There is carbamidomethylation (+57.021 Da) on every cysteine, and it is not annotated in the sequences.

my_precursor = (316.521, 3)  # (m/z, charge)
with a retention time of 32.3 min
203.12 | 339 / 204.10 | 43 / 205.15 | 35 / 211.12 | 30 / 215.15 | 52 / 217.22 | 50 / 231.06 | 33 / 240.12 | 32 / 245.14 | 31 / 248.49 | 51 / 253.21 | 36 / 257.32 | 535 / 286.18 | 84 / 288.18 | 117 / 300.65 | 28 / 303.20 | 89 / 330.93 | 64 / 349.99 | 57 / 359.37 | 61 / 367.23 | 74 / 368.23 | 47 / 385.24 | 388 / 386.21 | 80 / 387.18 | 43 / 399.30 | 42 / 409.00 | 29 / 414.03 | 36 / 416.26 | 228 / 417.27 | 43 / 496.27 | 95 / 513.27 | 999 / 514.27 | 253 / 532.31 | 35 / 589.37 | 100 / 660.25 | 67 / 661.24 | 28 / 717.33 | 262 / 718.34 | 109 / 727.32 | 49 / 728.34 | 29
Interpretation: MVGFPLRK [99%]
Elemental formula: C44H74N12O9S
Calculated mass: 946.5422 Da
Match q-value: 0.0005
Measured neutral mass: 946.541 Da
What each peak is:
303.20 y(2)
416.26 y(3)
513.27 y(4)
257.32 y(4)++
717.33 y(6)
359.37 y(6)++
231.06 b(2)
288.18 b(3)
532.31 b(5)
286.18 y(2)-NH3
496.27 y(4)-NH3
203.12 a(2)
417.27 y(3) M+1
514.27 y(4) M+1
718.34 y(6) M+1

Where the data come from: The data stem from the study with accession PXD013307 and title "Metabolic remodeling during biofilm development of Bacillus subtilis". Sample species: Bacillus subtilis subsp. subtilis NCIB 3610 = ATCC 6051 = DSM 10. Conditions of this sample: strain: NCIB 3610; material: pellicle biofilm cells; time: 32 h. Digestion of the proteins employed trypsin. Dissociation method: HCD. Low-resolution MS/MS; allow 0.5 m/z on fragment masses.